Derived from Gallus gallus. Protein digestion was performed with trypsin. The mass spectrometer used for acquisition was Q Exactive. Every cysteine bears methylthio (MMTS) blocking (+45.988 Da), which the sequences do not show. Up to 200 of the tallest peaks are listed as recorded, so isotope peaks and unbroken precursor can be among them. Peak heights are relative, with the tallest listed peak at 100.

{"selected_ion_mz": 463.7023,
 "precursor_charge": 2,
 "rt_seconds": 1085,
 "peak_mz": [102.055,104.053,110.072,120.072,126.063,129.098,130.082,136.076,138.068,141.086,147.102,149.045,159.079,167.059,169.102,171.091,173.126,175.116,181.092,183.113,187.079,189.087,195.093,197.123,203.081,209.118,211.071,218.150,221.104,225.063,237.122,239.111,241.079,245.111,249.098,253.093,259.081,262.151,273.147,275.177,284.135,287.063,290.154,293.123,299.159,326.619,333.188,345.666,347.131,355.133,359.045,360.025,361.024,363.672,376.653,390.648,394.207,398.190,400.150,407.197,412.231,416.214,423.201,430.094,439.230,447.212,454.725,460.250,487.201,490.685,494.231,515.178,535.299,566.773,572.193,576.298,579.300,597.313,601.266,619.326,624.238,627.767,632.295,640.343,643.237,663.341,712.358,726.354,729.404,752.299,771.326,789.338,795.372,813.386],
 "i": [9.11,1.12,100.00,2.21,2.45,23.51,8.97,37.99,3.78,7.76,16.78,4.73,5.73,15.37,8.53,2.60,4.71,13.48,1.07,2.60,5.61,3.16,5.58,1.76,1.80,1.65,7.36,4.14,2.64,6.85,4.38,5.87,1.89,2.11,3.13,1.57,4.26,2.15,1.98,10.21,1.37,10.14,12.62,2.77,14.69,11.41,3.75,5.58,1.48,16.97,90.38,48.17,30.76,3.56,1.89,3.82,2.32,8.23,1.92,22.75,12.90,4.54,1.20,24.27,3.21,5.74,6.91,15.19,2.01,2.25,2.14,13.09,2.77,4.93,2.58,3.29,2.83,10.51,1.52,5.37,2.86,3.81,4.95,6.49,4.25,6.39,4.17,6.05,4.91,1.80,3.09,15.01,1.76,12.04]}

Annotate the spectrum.
218.150: y2
412.231: y4
640.343: y6
789.338: y7
287.063: b2
400.150: b3
515.178: b4
326.619: b5(2+)
355.133: b6(2+)
390.648: b7(2+)
771.326: y7-H2O
423.201: int. LDHG
110.072: imm. H

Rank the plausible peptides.
HCLDHGAK
Reliability: secure, 99%
Not ruled out: none close
Probably co-isolated: ISEHTPSR (2+, m/z 463.74): y2 262.151, y4 460.250, y5 597.313, y6 726.354, y7 813.386